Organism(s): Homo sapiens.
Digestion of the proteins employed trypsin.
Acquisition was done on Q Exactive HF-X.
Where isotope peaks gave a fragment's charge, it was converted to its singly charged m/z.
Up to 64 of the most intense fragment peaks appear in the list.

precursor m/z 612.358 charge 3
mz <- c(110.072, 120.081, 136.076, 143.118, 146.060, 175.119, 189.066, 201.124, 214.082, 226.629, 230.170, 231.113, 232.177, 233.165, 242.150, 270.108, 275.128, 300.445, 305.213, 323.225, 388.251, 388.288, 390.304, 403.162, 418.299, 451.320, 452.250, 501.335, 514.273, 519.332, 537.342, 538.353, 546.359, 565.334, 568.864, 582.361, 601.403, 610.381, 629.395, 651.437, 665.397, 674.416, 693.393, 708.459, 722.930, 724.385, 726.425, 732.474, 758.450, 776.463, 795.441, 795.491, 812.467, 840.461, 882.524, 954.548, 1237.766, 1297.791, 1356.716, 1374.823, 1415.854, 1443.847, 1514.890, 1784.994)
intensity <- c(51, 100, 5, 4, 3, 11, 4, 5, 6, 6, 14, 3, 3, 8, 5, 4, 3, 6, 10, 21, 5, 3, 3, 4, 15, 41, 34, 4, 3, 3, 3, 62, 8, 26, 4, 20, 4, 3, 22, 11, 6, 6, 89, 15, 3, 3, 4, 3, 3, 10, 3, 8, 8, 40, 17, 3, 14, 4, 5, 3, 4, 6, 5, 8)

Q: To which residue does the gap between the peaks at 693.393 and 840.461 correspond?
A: Peak-to-peak difference 147.068; matches phenylalanine (F), residue mass 147.068.

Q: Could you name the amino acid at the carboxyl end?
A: Lysine [K].

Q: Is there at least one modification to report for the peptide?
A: Yes, a TMTpro tag on the N-terminus, oxidation on M1 and a TMTpro tag on K11.

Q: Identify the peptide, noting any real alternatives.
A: (+304.21)-M(+15.99)LQFISSGLSK(+304.21) 0.99

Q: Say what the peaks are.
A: 120.08 [F immonium], 693.39 [b3+], 538.35 [y2+], 451.32 [y1+], 840.46 [b4+], 452.25 [b1+], 565.33 [b2+], 629.40 [b3-CH4SO+], 882.52 [y6+], 708.46 [y4+], 651.44 [y3+], 776.46 [b4-CH4SO+], 305.21 [whole tag], 795.49 [y5+], 812.47 [a4+], 665.40 [a3+], 242.15 [internal LQ], 201.12 [internal IS], 501.34 [b2-CH4SO+], 537.34 [a2+]